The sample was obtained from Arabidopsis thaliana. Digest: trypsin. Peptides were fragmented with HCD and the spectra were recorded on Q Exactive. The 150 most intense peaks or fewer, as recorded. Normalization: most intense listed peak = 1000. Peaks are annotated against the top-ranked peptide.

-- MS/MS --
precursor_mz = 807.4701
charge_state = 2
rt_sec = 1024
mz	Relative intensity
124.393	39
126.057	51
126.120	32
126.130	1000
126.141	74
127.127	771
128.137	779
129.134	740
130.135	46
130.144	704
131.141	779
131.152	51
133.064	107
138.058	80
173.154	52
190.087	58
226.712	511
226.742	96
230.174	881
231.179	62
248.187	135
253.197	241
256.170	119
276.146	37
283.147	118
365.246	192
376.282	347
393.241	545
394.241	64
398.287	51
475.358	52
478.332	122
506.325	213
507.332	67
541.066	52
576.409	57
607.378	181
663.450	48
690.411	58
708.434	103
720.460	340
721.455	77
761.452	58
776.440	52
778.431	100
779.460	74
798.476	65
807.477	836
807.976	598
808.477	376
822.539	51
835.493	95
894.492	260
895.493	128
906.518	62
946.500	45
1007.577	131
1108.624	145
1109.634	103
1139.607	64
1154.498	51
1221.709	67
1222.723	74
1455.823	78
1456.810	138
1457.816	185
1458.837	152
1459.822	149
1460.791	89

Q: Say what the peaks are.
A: 376.282 -> y1 | 475.358 -> y2 | 576.409 -> y3 | 663.450 -> y4 | 720.460 -> y5 | 835.493 -> y6 | 906.518 -> y7 | 1007.577 -> y8 | 1108.624 -> y9 | 1221.709 -> y10 | 393.241 -> b1 | 506.325 -> b2 | 607.378 -> b3 | 708.434 -> b4 | 779.460 -> b5 | 894.492 -> b6 | 1139.607 -> b9 | 690.411 -> b4-H2O | 761.452 -> b5-H2O | 365.246 -> a1 | 478.332 -> a2 | 798.476 -> precursor-H2O++ | 807.477 -> precursor++ | 230.174 -> cleaved tag | 126.120 -> reporter ion | 126.130 -> reporter ion | 127.127 -> reporter ion | 128.137 -> reporter ion | 129.134 -> reporter ion | 130.135 -> reporter ion | 130.144 -> reporter ion | 131.141 -> reporter ion | 131.152 -> reporter ion | 231.179 -> cleaved tag iso1 | 394.241 -> b1 iso1 | 507.332 -> b2 iso1 | 721.455 -> y5 iso1 | 807.976 -> precursor++ iso1 | 808.477 -> precursor++ iso2 | 895.493 -> b6 iso1 | 1109.634 -> y9 iso1 | 1222.723 -> y10 iso1

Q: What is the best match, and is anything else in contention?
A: [TMT6plex]-YITTADGSTVK[TMT6plex] 0.99